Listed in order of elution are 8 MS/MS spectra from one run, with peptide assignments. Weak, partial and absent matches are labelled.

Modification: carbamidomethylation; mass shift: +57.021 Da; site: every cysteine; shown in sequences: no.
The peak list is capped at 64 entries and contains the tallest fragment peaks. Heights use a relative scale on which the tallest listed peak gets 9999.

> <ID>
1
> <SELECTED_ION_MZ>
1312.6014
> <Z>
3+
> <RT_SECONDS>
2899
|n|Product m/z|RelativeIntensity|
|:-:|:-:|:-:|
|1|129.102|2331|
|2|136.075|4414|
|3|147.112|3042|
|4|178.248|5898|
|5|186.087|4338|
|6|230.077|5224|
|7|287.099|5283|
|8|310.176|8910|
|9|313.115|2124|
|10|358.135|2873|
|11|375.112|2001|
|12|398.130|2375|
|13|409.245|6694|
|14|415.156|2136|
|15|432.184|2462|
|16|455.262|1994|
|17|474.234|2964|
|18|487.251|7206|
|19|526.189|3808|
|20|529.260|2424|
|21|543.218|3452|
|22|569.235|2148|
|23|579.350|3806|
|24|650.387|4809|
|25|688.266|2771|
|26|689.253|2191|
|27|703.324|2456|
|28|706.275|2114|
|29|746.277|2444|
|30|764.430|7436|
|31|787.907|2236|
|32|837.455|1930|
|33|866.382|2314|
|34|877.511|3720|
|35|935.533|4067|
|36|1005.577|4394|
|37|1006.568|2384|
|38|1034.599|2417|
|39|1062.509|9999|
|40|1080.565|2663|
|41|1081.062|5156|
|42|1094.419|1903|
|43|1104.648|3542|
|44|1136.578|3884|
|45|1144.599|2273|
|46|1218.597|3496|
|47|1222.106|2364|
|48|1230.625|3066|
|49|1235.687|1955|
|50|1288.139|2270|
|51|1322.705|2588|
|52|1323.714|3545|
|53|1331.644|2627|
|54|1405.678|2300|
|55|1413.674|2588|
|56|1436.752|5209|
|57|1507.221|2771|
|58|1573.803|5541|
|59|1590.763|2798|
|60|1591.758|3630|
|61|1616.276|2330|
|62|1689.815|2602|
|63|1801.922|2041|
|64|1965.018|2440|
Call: NDGAGQYGYNAYSN(deam)GDQPVYNIHNSMVQLNAGIVYK, 90% / NDGAGQYGYNAYSNGDQPVYN(deam)IHNSMVQLNAGIVYK, 5%
Precursor neutral mass: 3934.782 Da; Order not shown by the fragments: N1-D2, G8-Y12, G15-D16, P18-I22, G32-I33
Assignments for the first candidate: 129.102 is y1-H2O, 136.075 is Imm-Y, 147.112 is y1, 186.087 is internal-GQ, 230.077 is b2, 287.099 is b3, 310.176 is y2, 358.135 is b4, 375.112 is internal-SN(deam)GD, 398.130 is b5-NH3, 409.245 is y3, 415.156 is b5, 455.262 is internal-VQLN, 474.234 is internal-PVYN, 526.189 is b6-NH3, 543.218 is b6, 579.350 is y5, 650.387 is y6, 688.266 is b7-H2O, 689.253 is b7-NH3, 706.275 is b7, 746.277 is b8-NH3, 764.430 is y7, 877.511 is y8, 1005.577 is y9, 1080.565 is y19²⁺, 1081.062 is y19²⁺ M+1, 1094.419 is b11-NH3, 1104.648 is y10, 1144.599 is y20²⁺, 1222.106 is y22-NH3²⁺, 1230.625 is y22²⁺, 1235.687 is y11, 1288.139 is y23²⁺, 1322.705 is y12, 1323.714 is y12 M+1, 1331.644 is y24²⁺, 1436.752 is y13, 1573.803 is y14

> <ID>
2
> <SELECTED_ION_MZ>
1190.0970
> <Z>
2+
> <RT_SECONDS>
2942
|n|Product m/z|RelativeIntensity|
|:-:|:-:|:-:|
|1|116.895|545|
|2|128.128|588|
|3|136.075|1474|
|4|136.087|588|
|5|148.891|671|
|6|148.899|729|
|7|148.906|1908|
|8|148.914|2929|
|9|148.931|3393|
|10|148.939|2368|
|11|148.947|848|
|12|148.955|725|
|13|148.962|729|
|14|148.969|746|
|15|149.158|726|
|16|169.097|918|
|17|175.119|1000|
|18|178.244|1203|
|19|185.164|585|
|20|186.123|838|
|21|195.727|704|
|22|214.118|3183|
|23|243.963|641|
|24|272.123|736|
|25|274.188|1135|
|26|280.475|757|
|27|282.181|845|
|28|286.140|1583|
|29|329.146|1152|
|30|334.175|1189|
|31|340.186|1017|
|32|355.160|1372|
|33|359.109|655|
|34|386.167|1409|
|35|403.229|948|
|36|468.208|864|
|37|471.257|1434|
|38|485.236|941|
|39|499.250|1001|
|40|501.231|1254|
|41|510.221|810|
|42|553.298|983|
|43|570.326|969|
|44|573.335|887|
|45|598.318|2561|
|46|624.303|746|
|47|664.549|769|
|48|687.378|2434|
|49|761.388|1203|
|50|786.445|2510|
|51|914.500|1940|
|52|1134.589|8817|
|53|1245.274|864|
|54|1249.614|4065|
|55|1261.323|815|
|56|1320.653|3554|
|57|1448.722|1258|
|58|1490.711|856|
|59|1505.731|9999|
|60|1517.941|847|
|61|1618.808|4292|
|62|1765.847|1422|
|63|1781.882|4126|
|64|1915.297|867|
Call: VNVDGIYLGQAN(deam)GYQVNGLEVR, 99%
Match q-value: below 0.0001; Precursor neutral mass: 2378.179 Da; Order not shown by the fragments: V1-N2, V3-G5, G13-Y14, G18-L19
Assignments: 136.075 is Imm-Y, 175.119 is y1, 186.123 is a2, 214.118 is b2, 272.123 is internal-VDG, 274.188 is y2, 286.140 is internal-DGI, 329.146 is internal-NVD, 334.175 is internal-GIY, 386.167 is internal-NVDG, 403.229 is y3, 468.208 is b5-NH3, 485.236 is b5, 570.326 is a6, 573.335 is y5, 598.318 is b6, 687.378 is y6, 761.388 is b7, 786.445 is y7, 914.500 is y8, 1134.589 is y10, 1249.614 is y11, 1320.653 is y12, 1448.722 is y13, 1505.731 is y14, 1618.808 is y15, 1781.882 is y16

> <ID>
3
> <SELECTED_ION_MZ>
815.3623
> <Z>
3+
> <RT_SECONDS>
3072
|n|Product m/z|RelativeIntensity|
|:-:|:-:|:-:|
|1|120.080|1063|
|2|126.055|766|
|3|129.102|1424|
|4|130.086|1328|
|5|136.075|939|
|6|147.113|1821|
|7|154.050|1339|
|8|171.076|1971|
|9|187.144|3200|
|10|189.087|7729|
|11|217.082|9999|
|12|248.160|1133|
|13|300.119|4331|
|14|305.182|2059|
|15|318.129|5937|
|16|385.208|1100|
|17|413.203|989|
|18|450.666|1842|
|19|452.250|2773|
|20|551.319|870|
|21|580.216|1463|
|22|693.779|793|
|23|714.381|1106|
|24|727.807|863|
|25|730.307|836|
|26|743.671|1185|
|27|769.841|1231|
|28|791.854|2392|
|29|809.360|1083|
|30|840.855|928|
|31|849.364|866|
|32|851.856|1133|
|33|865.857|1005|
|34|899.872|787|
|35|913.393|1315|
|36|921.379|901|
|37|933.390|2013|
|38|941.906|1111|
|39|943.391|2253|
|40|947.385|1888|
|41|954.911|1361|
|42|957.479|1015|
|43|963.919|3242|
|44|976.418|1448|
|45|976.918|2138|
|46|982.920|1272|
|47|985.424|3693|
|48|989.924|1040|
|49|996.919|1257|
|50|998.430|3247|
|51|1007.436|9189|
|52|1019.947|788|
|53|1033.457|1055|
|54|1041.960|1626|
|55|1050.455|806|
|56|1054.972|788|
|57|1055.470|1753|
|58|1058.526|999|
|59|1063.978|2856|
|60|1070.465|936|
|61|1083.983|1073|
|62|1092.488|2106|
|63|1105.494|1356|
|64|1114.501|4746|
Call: SETISTQDMQLNTGWYVFGTK and a calcium ion in place of two protons (+37.947 Da), position not fixed by the fragments, 90%
Precursor neutral mass: 2443.065 Da
Assignments: 120.080 is Imm-F, 129.102 is y1-H2O, 130.086 is y1-NH3, 136.075 is Imm-Y, 147.113 is y1, 189.087 is a2, 217.082 is b2, 248.160 is y2, 300.119 is b3-H2O, 305.182 is y3, 318.129 is b3, 413.203 is b4-H2O, 452.250 is y4, 551.319 is y5, 714.381 is y6, 809.360 is precursor-H2O³⁺, 840.855 is y14-NH3²⁺, 849.364 is y14²⁺, 913.393 is y15²⁺, 954.911 is y16-H2O²⁺, 957.479 is y8, 963.919 is y16²⁺, 998.430 is y17-H2O²⁺, 1007.436 is y17²⁺, 1054.972 is y18-H2O²⁺, 1055.470 is y18-NH3²⁺, 1058.526 is y9, 1063.978 is y18²⁺, 1105.494 is y19-H2O²⁺, 1114.501 is y19²⁺

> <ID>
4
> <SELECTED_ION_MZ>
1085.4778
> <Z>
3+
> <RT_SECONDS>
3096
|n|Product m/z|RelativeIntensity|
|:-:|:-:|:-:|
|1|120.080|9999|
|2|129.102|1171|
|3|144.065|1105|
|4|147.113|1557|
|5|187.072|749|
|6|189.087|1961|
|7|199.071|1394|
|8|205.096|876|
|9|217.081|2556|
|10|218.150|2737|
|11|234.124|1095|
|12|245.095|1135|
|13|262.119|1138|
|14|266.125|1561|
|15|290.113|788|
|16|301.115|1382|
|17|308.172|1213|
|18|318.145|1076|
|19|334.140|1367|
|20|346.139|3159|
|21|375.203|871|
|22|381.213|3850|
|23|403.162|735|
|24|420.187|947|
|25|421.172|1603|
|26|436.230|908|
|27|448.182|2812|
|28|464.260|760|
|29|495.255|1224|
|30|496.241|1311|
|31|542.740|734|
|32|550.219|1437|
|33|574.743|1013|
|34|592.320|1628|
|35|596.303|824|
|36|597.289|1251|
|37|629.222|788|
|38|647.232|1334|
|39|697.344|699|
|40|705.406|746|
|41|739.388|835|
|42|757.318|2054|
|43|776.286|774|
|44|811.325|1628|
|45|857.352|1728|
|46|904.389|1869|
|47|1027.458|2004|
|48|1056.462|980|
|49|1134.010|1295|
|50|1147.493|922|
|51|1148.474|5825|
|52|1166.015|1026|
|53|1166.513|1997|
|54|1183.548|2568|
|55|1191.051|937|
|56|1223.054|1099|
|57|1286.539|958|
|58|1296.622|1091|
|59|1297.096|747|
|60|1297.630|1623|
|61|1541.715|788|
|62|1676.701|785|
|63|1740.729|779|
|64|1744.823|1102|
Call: DTFGENFIGVGIHQFNQSDPM(ox)FCTN(deam)YAK, 80% / DTFGENFIGVGIHQFNQSDP(ox)MFCTN(deam)YAK, 5%
Precursor neutral mass: 3253.412 Da
Assignments for the first candidate: 120.080 is Imm-F, 129.102 is y1-H2O, 147.113 is y1, 187.072 is internal-GE, 189.087 is a2, 199.071 is b2-H2O, 205.096 is internal-FG, 217.081 is b2, 218.150 is y2, 234.124 is internal-NF-CO, 245.095 is internal-PM(ox), 262.119 is internal-NF, 266.125 is internal-HQ, 301.115 is internal-GEN, 308.172 is internal-GIH, 334.140 is internal-FGE, 346.139 is b3-H2O, 375.203 is internal-NFI, 381.213 is y3, 403.162 is b4-H2O, 421.172 is b4, 436.230 is internal-GIHQ, 448.182 is internal-FGEN, 496.241 is y4, 542.740 is y9-CH4SO²⁺, 550.219 is b5, 574.743 is y9²⁺, 597.289 is y5, 647.232 is b6-NH3, 757.318 is y6, 811.325 is b7, 904.389 is y7, 1134.010 is y20-CH4SO²⁺, 1148.474 is y9, 1166.015 is y20²⁺, 1166.513 is y20²⁺ M+1, 1286.539 is y11-CH4SO

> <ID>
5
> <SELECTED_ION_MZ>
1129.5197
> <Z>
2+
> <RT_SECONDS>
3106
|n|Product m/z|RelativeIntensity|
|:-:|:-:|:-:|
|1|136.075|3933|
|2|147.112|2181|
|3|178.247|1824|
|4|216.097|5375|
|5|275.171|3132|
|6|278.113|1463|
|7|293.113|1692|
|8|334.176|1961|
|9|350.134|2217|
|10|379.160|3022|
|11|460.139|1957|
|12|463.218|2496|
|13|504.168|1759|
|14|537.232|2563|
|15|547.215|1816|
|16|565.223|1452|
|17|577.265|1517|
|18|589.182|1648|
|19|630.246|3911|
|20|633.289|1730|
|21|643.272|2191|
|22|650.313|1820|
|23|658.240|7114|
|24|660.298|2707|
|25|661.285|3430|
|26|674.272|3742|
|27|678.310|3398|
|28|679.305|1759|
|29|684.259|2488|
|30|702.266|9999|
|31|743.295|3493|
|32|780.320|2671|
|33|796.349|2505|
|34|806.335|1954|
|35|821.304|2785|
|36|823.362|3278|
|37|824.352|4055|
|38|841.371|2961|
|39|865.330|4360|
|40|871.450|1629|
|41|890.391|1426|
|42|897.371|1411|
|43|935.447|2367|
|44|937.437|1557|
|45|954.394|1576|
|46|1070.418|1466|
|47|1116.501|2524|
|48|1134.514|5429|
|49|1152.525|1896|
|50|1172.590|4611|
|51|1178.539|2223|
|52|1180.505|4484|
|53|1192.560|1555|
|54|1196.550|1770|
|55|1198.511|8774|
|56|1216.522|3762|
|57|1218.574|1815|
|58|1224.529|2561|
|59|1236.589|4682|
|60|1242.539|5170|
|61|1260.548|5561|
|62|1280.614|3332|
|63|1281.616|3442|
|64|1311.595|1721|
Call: TNYEGLYIPFTPTSIM(ox)DGAK plus an aluminium ion in place of three protons (+23.958 Da), site not determined, 90%
Precursor neutral mass: 2257.025 Da
Assignments: 136.075 is Imm-Y, 147.112 is y1, 216.097 is b2, 275.171 is y3, 334.176 is internal-GLY, 379.160 is b3, 537.232 is y5, 589.182 is b5, 633.289 is y6-NH3, 650.313 is y6, 661.285 is internal-PTSIM(ox)D, 674.272 is a6, 684.259 is b6-H2O, 702.266 is b6, 865.330 is b7, 871.450 is y9-CH4SO, 935.447 is y9, 1280.614 is y12, 1281.616 is y12 M+1

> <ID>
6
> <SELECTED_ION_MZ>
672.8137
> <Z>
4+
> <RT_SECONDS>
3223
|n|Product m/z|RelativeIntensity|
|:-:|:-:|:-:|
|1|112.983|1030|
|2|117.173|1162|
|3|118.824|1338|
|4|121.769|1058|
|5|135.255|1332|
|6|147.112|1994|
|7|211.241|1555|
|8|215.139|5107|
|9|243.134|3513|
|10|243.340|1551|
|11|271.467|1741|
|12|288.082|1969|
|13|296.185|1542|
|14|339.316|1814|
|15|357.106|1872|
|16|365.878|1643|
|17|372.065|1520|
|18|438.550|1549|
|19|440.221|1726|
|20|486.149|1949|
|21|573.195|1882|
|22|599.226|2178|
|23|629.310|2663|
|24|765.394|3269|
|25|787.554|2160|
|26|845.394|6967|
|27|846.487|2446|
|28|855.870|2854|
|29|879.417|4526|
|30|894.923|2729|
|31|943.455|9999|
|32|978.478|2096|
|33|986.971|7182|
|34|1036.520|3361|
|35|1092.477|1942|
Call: IEDDGSVSPVSDISTLGVNPNYLMK + a calcium ion in place of two protons (+37.947 Da) (site open), 40%
Precursor neutral mass: 2687.226 Da
Assignments: 147.112 is y1, 215.139 is a2, 243.134 is b2, 288.082 is internal-DDG, 440.221 is y7²⁺, 599.226 is b6-H2O, 765.394 is y6, 845.394 is y15²⁺, 894.923 is y16²⁺, 943.455 is y17²⁺, 986.971 is y18²⁺

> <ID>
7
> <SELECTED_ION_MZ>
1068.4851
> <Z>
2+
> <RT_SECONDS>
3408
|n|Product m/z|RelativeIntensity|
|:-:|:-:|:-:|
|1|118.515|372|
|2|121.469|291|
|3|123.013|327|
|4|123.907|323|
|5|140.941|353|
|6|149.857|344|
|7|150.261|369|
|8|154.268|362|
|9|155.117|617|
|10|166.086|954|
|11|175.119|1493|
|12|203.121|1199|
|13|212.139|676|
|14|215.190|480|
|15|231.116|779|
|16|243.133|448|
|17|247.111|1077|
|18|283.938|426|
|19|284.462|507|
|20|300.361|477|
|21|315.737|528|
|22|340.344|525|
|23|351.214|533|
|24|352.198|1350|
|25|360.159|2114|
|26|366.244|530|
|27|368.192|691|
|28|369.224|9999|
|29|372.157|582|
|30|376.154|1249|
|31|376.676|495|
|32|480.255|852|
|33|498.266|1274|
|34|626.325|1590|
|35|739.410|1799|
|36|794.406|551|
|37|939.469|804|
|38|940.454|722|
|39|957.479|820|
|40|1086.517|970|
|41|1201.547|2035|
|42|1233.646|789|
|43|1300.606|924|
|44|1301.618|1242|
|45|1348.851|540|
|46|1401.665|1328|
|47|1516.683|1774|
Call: VMELM(ox)DTVDEW(diox)IQEPPR, 60% / VM(ox)ELMDTVDEW(diox)IQEPPR, 30%
Organism: Prevotella intermedia; Precursor neutral mass: 2134.956 Da
Assignments for the first candidate: 175.119 is y1, 203.121 is a2, 231.116 is b2, 243.133 is internal-EL, 351.214 is y3-H2O, 352.198 is y3-NH3, 360.159 is b3, 369.224 is y3, 376.154 is internal-LM(ox)D, 480.255 is y4-H2O, 498.266 is y4, 626.325 is y5, 739.410 is y6, 939.469 is y7-H2O, 940.454 is y7-NH3, 957.479 is y7, 1086.517 is y8, 1201.547 is y9, 1300.606 is y10, 1301.618 is y10 M+1, 1401.665 is y11, 1516.683 is y12

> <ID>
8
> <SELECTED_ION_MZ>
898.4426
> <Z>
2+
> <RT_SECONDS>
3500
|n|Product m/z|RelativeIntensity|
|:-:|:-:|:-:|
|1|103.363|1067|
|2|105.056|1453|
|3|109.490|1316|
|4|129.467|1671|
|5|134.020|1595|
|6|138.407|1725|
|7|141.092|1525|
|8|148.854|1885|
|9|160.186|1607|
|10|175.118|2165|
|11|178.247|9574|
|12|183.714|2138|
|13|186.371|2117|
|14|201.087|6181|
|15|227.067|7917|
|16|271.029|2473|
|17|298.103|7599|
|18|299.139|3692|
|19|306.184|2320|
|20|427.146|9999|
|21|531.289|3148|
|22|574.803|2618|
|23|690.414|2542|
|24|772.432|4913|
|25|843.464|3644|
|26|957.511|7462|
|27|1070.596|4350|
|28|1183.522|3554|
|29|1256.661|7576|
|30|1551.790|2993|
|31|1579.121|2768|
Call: DQ(-nh3)AEIDALNAQINELR, 75%
Precursor neutral mass: 1794.871 Da
Assignments: 175.118 is y1, 201.087 is internal-AE, 227.067 is b2, 298.103 is b3, 427.146 is b4, 531.289 is y4, 772.432 is y6, 843.464 is y7, 957.511 is y8, 1070.596 is y9, 1256.661 is y11

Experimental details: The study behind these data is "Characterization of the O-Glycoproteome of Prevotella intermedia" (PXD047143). Derived from Prevotella intermedia ATCC 25611 = DSM 20706. Sample conditions: strain: ATCC 25611. Cleaved with trypsin. Tandem mass spectra were obtained on Orbitrap Fusion Lumos.